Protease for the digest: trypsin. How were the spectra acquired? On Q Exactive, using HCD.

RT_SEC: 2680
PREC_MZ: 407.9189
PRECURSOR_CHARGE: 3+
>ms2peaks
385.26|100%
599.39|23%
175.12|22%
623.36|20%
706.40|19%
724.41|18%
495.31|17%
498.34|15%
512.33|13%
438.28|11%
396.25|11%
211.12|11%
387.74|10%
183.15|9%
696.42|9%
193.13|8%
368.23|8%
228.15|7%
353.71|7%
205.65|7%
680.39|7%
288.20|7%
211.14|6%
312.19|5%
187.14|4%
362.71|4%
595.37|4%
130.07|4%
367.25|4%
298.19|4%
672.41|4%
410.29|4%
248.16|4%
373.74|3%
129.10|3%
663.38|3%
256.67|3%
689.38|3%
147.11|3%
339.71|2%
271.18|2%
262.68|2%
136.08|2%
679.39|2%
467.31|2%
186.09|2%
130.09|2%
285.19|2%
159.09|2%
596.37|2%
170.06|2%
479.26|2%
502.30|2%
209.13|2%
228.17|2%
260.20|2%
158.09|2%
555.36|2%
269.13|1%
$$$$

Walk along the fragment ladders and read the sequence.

Neutral mass 1220.735 Da (precursor m/z 407.9189, 3+).

y ladder from the C-terminus, baseline water + proton = 19.018:
y1 175.12: +156.10 = R
y2 288.20: +113.08 = L/I
y3 385.26: +97.06 = P
y4 498.34: +113.08 = L/I
y5 599.39: +101.05 = T
Last y ion to whole peptide (MH+): 622.35 = a stretch that the mass alone does not identify

Starting from a proton (1.007), the b series reads from the N-terminus:
b2 228.15: +227.14 = a gap that may be A + R, or L/I + N, or Q + V (this step gives no order)
b4 438.28: +210.13 = a gap that may be L/I + P (this step gives no order)
b5 495.31: +57.03 = G
b6 623.36: +128.05 = Q
b7 724.41: +101.05 = T

Putting the steps together: (227.14 Da)(210.13 Da)GQTLPLR. This is not a full sequence. L is written for L/I.

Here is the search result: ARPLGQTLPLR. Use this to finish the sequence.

- AR: calculated 227.138, observed 227.14
- PL: calculated 210.137, observed 210.13
Its calculated mass is 1220.735 Da, and the precursor gives 1220.735.

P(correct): 0.99
Fragment ions:
y1-NH3 158.09
y1 175.12
internal-PL-CO 183.15
internal-GQ 186.09
y3 2+ 193.13
b2-NH3 211.12
internal-PL 211.14
b2 228.15
b5 2+ 248.16
y2-NH3 271.18
y2 288.20
b6 2+ 312.19
b7-H2O 2+ 353.71
b7 2+ 362.71
y3-H2O 367.25
y3-NH3 368.23
y3 385.26
a4 410.29
b4 438.28
a5 467.31
b5 495.31
y4 498.34
a6 595.37
y5 599.39
b6 623.36
a7 696.42
b7-H2O 706.40
b7 724.41